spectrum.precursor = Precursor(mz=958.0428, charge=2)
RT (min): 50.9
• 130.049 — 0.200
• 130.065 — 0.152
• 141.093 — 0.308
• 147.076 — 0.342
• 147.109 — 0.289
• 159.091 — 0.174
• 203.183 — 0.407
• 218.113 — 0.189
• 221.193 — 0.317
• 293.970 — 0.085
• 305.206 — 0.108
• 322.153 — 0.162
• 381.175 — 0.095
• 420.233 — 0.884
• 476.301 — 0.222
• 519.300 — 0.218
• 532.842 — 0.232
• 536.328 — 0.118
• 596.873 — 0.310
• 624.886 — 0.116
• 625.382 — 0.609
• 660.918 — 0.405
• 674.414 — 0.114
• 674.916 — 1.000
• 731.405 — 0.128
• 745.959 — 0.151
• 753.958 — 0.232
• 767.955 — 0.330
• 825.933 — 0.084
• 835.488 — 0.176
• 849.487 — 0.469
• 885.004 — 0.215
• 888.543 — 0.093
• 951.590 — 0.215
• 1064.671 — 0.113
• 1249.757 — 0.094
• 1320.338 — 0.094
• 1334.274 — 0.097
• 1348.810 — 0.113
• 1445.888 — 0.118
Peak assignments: 147.076: y1+, 218.113: y2+, 381.175: y3+, 420.233: b1+, 519.300: b2+, 951.590: b3+, 1064.671: b4+, 596.873: b5++, 1249.757: b6+, 625.382: b6++, 674.916: b7++, 767.955: b8++, 849.487: b9++, 885.004: b10++, 130.049: y1-NH3+, 159.091: immonium W
Suggested sequence: [iTRAQ8plex]-DVK[iTRAQ8plex]IQGVWYAQ - 0.99
Precursor mass error: -6.0 ppm; Share of listed intensity explained: 56%; Cleavages seen: 10 of 10; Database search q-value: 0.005

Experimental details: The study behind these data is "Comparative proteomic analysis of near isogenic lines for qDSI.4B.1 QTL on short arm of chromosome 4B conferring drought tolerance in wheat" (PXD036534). The sample derives from Triticum aestivum. Sample details: strain: near-isogenic line pair qDSI.4B.1-8; material: flag leaf; time: 7 days after anthesis; fraction: 8. Digestion enzyme: trypsin. The peptides were measured on Q Exactive HF.